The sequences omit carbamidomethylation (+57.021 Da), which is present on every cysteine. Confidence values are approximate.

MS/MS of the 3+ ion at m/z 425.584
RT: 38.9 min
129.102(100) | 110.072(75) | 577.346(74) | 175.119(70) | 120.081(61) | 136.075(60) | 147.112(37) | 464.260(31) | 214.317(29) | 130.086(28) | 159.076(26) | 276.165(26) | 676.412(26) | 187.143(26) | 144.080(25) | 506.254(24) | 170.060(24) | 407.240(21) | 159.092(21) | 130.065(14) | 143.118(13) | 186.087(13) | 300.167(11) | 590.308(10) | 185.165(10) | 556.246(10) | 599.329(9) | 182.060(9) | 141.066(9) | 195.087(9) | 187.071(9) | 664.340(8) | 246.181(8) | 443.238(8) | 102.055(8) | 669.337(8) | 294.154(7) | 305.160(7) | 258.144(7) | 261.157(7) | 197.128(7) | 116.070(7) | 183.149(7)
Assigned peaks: 175.119 y1 +R, 464.260 y4 +AAF, 577.346 y5 +L, 676.412 y6 +V, 407.240 y7^2+ +H, 599.329 b5, 300.167 b5^2+, 305.160 y2-NH3, 110.072 Imm-H, 120.081 Imm-F, 136.075 Imm-Y
Peptide: KVYAHVLAAFR
Estimated confidence: very strong, 99%
Next best: none found
Modifications: none
Calculated mass: 1273.7295 Da
Cleavages seen: 5 of 10
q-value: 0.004
Protein match: Arrestin C-terminal-like domain-containing protein (DPMN_134151, A0A9D4FWQ1)
Location: 54-64
Organism: Dreissena polymorpha
Residues the ladder does not order: K1-A4, A8-F10

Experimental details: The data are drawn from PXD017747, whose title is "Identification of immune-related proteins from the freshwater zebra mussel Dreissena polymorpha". Derived from Dreissena polymorpha. The protease here was trypsin. The measurements were made on Q Exactive HF.